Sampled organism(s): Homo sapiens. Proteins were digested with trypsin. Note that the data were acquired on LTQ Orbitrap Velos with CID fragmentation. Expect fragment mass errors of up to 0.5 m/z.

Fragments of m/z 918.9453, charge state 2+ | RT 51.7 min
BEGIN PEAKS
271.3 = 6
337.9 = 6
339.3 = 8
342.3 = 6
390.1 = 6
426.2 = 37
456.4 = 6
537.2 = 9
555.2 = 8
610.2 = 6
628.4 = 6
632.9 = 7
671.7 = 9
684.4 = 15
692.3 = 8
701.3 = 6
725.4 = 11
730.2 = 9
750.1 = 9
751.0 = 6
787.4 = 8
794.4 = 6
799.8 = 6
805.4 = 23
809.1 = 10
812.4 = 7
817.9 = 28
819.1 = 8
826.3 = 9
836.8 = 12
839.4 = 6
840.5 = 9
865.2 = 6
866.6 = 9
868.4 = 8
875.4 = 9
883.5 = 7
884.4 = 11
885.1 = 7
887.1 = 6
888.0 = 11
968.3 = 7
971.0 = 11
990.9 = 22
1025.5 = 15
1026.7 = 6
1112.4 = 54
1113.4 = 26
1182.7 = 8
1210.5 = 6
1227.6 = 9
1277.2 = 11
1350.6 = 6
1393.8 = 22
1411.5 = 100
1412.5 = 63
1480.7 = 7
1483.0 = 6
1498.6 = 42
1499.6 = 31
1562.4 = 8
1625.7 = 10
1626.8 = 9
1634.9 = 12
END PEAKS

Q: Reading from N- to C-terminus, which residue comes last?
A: Lysine, K.

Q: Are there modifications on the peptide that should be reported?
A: Yes, it is modified: a heavy SILAC label on K3 and a heavy SILAC label on K17.

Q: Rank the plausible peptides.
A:
1) TTK[Label:13C(6)15N(2)]SPSDSGYSYETIGK[Label:13C(6)15N(2)] 0.99

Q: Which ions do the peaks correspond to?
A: {"b3": 339.3, "y4 or b4": 426.2, "y5-H2O": 537.2, "y5": 555.2, "b6": 610.2, "y6-NH3": 701.3, "b7": 725.4, "y14 2+": 750.1, "y7-H2O": 787.4, "b8-H2O": 794.4, "y7": 805.4, "y15-H2O 2+": 809.1, "b8": 812.4, "y15 2+": 817.9, "y16 2+": 868.4, "y8": 968.3, "y9": 1025.5, "y10": 1112.4, "y10 M+1": 1113.4, "y11-NH3": 1210.5, "y11": 1227.6, "y13 or b13": 1411.5, "y14-H2O": 1480.7, "y14": 1498.6, "y14 M+1": 1499.6, "b15": 1625.7, "b15 M+1": 1626.8, "y15": 1634.9}

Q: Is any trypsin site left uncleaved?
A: Missed cleavages: none.